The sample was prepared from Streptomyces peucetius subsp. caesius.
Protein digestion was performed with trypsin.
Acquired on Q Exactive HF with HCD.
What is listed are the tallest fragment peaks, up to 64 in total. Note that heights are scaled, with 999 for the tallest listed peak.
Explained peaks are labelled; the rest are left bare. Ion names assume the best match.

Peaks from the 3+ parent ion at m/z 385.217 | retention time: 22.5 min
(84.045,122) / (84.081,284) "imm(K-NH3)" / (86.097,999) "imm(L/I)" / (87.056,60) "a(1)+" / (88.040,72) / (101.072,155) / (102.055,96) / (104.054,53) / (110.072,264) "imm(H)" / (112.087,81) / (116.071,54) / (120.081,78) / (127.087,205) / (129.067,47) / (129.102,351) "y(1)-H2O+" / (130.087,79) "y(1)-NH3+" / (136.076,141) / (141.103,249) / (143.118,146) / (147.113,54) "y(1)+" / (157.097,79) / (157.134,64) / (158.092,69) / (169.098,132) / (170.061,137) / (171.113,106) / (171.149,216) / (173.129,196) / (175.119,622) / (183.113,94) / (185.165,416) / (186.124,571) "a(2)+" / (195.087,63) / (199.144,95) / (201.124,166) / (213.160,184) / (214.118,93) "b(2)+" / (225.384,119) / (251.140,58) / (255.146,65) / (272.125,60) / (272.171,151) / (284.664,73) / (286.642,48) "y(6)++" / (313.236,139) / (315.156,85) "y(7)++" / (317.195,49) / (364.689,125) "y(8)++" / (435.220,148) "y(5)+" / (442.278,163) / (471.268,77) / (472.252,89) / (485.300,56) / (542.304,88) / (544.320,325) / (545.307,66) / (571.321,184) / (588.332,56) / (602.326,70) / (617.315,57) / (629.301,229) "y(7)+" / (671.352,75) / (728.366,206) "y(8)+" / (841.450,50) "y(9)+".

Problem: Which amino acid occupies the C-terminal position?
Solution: Lysine, symbol K.

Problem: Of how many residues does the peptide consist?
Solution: Residues: 12.

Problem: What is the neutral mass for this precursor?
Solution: It is 1152.629 Da, since (m/z − 1.00728) × 3 gives that value.

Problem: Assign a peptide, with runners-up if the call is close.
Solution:
1. NVVLVGHSGSGK, 99%

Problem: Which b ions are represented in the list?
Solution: b2.

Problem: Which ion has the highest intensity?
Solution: Peak at m/z 86.097, assigned imm(L/I): the immonium ion of leucine or isoleucine.